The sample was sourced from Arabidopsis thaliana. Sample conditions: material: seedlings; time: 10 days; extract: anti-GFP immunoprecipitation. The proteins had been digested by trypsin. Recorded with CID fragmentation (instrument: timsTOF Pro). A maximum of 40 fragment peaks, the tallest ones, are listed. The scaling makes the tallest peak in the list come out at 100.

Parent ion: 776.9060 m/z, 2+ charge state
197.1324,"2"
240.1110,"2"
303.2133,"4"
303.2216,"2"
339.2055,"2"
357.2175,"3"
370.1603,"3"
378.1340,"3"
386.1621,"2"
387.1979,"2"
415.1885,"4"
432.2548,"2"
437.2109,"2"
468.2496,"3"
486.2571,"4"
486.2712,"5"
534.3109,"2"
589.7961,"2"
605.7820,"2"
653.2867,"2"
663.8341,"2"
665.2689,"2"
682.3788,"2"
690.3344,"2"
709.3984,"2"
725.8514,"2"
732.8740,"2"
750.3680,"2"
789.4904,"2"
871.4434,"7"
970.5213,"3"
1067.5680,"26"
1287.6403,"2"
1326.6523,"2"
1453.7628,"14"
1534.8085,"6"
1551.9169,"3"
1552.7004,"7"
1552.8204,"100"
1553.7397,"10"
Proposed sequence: VKEEPVYFEEKR (90%)
Precursor error: +2.7 ppm | Neutral mass: 1551.797 Da | Order not shown by the fragments: V1-E3, P5-V6, Y7-E9, K11-R12
Identified fragments: y8 = 1067.5680, y6 = 871.4434, y2 = 303.2133, b4 = 486.2571, b3 = 357.2175, b4-H2O = 468.2496, b6 = 682.3788, b3-H2O = 339.2055, y9-H2O^2+ = 589.7961, y3 = 432.2548